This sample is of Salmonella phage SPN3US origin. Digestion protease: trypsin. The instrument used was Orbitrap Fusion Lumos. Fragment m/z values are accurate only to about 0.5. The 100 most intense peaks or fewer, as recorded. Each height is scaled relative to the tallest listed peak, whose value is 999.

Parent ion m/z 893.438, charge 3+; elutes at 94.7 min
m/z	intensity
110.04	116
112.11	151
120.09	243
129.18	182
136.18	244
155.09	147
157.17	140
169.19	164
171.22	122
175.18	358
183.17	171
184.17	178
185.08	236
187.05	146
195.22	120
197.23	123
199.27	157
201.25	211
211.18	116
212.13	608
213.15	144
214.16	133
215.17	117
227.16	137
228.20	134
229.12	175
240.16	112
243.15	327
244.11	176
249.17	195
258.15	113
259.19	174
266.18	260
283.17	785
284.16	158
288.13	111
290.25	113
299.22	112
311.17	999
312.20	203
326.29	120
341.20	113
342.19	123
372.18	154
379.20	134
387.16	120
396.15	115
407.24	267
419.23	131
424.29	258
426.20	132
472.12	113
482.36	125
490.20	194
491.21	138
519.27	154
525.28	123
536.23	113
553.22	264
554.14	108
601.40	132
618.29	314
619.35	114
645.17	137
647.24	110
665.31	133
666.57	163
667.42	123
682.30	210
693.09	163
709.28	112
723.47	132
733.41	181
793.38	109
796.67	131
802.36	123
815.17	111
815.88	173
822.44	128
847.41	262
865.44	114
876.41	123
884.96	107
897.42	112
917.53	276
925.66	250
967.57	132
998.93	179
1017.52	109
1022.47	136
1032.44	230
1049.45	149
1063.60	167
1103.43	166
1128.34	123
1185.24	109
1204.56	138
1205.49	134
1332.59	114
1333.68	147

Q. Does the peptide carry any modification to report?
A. Yes, as follows: an acetaldehyde adduct on the N-terminus and oxidation on M11.

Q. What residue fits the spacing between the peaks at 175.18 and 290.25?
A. Gap: 115.07 | Match: aspartate (D) | Residue mass: 115.03

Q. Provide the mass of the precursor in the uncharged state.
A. 2677.292 Da. Working: subtract the proton mass 1.00728 from the m/z, then multiply by 3.

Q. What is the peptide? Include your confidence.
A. [+26.0157]-QGVLEEFGVTM[+15.9949]IGATADAIDKAEDR (0.90)

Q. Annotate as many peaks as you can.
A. 120.09 immonium F, 155.09 b1, 175.18 y1, 212.13 b2, 283.17 a3, 290.25 y2, 311.17 b3, 407.24 b4-17, 419.23 y3, 424.29 b4, 490.20 y4, 536.23 b5-17, 553.22 b5, 554.14 b5 13C, 618.29 y5, 619.35 y5 13C, 682.30 b6, 723.47 y14^2, 733.41 y6, 847.41 y16^2, 897.42 y17^2, 917.53 y8, 925.66 y18^2, 998.93 y19^2, 1032.44 y9, 1063.60 y20^2, 1103.43 y10, 1204.56 y11, 1332.59 y13